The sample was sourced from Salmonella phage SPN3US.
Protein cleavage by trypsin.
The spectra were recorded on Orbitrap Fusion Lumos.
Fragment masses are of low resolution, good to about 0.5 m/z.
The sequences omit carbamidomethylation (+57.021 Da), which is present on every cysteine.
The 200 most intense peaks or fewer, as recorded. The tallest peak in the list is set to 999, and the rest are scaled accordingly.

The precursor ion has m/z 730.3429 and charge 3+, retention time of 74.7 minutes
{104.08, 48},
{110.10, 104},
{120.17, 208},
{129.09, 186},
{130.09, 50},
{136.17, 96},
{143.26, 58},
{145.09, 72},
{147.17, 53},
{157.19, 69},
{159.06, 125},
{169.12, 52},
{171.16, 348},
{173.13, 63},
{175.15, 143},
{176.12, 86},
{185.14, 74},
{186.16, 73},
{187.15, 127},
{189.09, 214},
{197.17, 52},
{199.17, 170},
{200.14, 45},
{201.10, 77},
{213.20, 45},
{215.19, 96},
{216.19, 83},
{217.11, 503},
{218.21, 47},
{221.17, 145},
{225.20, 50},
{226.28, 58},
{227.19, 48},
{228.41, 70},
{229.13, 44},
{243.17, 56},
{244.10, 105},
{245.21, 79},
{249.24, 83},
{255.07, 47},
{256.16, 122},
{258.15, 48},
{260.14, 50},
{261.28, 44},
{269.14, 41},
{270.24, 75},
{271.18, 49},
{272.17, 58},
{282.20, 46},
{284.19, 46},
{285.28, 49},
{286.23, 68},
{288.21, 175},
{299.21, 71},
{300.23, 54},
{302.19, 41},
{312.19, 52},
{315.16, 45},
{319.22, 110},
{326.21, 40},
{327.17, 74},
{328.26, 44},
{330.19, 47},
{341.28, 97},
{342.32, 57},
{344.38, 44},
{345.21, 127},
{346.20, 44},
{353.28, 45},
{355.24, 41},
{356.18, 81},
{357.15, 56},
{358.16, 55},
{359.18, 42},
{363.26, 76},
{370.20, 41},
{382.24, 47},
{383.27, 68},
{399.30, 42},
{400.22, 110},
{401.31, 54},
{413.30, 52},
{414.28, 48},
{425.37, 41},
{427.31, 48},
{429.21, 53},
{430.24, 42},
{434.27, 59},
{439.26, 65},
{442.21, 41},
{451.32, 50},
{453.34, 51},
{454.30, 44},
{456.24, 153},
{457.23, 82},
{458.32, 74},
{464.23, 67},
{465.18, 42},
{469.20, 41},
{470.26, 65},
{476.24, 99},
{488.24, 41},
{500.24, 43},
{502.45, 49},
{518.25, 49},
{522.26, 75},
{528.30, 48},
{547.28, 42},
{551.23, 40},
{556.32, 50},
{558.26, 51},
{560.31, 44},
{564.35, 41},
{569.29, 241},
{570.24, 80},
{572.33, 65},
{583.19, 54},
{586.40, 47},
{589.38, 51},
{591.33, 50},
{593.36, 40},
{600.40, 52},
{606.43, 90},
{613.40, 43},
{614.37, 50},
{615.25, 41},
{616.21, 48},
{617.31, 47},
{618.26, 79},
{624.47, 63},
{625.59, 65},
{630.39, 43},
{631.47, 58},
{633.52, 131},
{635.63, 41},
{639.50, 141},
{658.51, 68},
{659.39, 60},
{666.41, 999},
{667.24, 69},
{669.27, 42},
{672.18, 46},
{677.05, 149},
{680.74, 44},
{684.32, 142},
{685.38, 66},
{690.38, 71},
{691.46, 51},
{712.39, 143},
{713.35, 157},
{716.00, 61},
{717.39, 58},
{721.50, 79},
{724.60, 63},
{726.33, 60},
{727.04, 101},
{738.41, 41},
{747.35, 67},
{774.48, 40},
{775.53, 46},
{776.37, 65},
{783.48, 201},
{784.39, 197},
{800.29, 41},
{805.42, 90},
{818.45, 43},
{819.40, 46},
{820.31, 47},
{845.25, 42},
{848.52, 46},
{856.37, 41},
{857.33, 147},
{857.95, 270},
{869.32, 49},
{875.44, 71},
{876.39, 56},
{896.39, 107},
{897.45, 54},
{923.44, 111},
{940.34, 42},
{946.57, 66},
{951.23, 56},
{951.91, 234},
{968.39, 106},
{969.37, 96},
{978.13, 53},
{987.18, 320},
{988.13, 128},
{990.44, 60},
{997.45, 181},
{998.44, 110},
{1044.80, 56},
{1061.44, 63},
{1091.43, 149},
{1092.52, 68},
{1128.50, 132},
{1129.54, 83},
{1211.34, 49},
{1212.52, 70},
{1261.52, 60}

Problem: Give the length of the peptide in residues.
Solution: 20 residues in total.

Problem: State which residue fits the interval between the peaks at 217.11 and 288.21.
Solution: Difference 71.10, in line with alanine (A) (residue mass 71.04).

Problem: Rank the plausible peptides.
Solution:
  TDAGMFDVSHMTIVDLHGSR (0.99)

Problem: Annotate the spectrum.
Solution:
* 104.08 = imm M
* 110.10 = imm H
* 120.17 = imm F
* 175.15 = y1
* 189.09 = a2
* 199.17 = b2-18
* 217.11 = b2
* 260.14 = a3
* 288.21 = b3
* 319.22 = y3
* 345.21 = b4
* 456.24 = y4
* 476.24 = b5
* 569.29 = y5
* 570.24 = y5 M+1
* 633.52 = y11^2
* 666.41 = y6-18 or b19-18^3
* 677.05 = y12^2
* 684.32 = y6
* 685.38 = y6 M+1
* 783.48 = y7
* 857.33 = y15^2
* 896.39 = a9 or y8
* 923.44 = y16^2
* 951.91 = y17^2
* 987.18 = y18^2
* 997.45 = y9
* 998.44 = y9 M+1
* 1061.44 = b10
* 1128.50 = y10
* 1129.54 = y10 M+1

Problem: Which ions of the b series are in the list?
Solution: b2, b3, b4, b5 and b10.

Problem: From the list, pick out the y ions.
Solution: y1, y3, y4, y5, y6, y7, y9, y10, y11, y12, y15, y16, y17 and y18.

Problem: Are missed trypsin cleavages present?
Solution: None present.

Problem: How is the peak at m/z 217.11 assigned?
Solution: mz=217.11; ion=b2; description=the first 2 residues (TD), charge 1+